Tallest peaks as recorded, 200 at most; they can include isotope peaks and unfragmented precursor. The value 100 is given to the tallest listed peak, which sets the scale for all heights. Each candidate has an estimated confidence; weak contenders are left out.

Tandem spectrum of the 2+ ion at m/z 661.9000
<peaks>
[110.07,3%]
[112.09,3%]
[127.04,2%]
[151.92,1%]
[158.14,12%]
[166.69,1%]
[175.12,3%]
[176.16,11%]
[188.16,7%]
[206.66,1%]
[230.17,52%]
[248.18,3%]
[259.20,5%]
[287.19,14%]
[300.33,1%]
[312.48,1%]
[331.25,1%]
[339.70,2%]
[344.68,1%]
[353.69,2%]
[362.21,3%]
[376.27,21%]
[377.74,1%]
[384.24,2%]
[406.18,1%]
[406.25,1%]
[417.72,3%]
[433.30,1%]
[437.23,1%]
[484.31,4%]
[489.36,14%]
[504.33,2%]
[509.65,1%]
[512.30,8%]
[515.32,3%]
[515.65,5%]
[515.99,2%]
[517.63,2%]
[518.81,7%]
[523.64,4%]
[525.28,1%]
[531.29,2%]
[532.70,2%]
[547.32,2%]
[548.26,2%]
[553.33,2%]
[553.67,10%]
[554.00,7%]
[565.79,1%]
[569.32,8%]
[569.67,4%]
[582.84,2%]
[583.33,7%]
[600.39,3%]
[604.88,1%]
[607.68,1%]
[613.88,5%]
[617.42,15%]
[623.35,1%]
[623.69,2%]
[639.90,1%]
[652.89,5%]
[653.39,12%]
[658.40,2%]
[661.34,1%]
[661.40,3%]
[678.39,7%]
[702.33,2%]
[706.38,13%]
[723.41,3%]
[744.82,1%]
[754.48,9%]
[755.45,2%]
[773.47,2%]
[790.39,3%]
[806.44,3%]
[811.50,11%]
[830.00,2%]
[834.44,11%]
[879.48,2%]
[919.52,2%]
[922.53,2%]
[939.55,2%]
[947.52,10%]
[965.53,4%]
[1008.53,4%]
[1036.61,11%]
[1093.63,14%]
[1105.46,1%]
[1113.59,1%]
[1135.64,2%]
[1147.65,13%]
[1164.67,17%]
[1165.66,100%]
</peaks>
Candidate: [TMT6plex]-GPQGHQLK[TMT6plex] (prob. 99%)
Modifications: a TMT 6/10/11-plex tag on the N-terminus and a TMT 6/10/11-plex tag on K8; Calculated monoisotopic mass: 1321.7872 Da; Mass error: -1.3 ppm; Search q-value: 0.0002; Protein match: Guanylate-binding protein (NEMVEDRAFT_v1g200212, A7RPM0); Location: 335-342; Measured neutral mass: 1321.785 Da; Residues the ladder does not order: none
Peaks accounted for:
  230.17 cleaved tag
  376.27 y1
  617.42 y3
  287.19 b1
  489.36 y2
  706.38 b5
  653.39 parent-17^2
  811.50 y5
  1036.61 y7
  834.44 b6
  947.52 b7
  754.48 y4
  512.30 b3
  569.32 b4
  518.81 y7^2
  678.39 a5
  259.20 a1
  652.89 parent-18^2
  484.31 a3
  600.39 y3-17
  110.07 immonium H
  417.72 b6^2
  806.44 a6
  939.55 y6
  922.53 y6-17
  548.26 int PQGHQ
  353.69 b5^2
  384.24 b2
  661.34 int PQGHQL
  406.25 y5^2
  377.74 y4^2

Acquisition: Origin (species): Nematostella vectensis. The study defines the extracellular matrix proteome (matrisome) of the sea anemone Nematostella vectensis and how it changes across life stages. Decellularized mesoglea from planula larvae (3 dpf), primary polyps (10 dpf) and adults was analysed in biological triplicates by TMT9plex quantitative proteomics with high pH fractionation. Sample conditions: material: decellularized mesoglea (extracellular matrix). Enzyme used for proteolysis: trypsin. The instrument in this experiment was Q Exactive.